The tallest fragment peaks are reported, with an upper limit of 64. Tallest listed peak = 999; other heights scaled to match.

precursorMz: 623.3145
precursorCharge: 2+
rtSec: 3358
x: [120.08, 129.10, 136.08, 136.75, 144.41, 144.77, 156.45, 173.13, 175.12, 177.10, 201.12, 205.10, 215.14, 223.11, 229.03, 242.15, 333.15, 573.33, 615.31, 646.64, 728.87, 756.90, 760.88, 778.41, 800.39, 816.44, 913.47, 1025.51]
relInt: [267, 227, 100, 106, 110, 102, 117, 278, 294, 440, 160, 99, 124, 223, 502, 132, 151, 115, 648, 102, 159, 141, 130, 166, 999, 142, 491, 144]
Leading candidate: GFQLGQPDEVR
Assignment confidence: confident
Alternatives: -
Monoisotopic mass: 1244.6149 Da | Precursor mass error: -0.4 ppm | Matched intensity: 51% | Bonds covered: 5 of 10 | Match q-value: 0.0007 | Protein: Nucleolar protein 4 (NOL4, O94818) | Neutral mass: 1244.614 Da | Stretches of unproven order: G1-F2, G5-Q6, P7-V10
Labelled peaks: 175.12 y1, 615.31 y5, 800.39 y7, 913.47 y8, 205.10 b2, 333.15 b3, 177.10 a2, 120.08 imm. F

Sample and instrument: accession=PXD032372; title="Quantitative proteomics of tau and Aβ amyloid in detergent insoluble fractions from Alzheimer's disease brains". Source organism: Homo sapiens. The sample: material: frontal cortex; clinical group: Alzheimer's disease. Proteins were digested with trypsin. Fragment spectra were generated by HCD and measured on Orbitrap Eclipse.